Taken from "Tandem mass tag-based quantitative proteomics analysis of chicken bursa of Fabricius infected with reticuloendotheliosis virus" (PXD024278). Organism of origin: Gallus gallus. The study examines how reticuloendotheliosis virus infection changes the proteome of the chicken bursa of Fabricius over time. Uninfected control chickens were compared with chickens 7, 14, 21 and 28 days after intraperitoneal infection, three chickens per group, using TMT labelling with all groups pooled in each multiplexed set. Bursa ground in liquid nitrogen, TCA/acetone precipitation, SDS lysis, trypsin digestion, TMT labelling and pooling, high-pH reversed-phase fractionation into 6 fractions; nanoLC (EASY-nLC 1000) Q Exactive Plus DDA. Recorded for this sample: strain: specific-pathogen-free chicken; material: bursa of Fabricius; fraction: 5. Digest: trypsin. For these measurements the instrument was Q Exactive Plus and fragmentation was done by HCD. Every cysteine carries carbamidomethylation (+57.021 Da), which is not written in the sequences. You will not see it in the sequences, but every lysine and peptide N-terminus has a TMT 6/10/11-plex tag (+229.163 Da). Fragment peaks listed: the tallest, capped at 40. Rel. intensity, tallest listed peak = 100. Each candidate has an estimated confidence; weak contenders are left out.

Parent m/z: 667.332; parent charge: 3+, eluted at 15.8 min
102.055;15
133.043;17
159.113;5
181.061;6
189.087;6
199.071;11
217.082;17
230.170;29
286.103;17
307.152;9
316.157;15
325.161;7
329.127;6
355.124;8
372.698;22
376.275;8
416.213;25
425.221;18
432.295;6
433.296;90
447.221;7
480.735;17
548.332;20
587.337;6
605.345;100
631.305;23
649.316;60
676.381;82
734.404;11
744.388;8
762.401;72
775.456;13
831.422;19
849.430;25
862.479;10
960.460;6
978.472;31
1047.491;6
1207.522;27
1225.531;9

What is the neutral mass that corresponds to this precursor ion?
The neutral mass is 1998.974 Da, from (m/z − 1.00728) × 3.

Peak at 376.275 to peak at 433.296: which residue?
A difference of 57.021 is observed; it matches glycine (G), residue mass 57.021.

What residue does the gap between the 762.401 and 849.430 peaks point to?
The gap amounts to 87.029; the matching residue is serine (S) at residue mass 87.032.

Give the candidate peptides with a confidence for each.
GCTTISECSVAGDGK - confident

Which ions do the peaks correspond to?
[(605.345, "y(4)"), (433.296, "y(2)"), (676.381, "y(5)"), (762.401, "b(5)"), (649.316, "b(4)"), (978.472, "b(7)"), (230.170, "intact tag"), (1207.522, "b(9)-H2O"), (849.430, "b(6)"), (631.305, "b(4)-H2O"), (831.422, "b(6)-H2O"), (217.082, "internal SE"), (133.043, "imm(C(cam))"), (102.055, "imm(E)"), (775.456, "y(6)"), (199.071, "internal SE-H2O"), (734.404, "a(5)"), (862.479, "y(7)"), (1225.531, "b(9)"), (376.275, "y(1)"), (744.388, "b(5)-H2O"), (447.221, "b(2)"), (189.087, "internal SE-CO"), (960.460, "b(7)-H2O"), (587.337, "y(4)-H2O")]

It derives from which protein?
Phospholipase A2 inhibitor and LY6/PLAUR domain containing (PINLYP, A0A8V0YA07), residues 222 to 236.

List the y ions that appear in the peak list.
y1, y2, y4, y5, y6 and y7.

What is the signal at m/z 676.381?
You are looking at y(5) at m/z 676.381, which corresponds to the last 5 residues (AGDGK), charge 1+.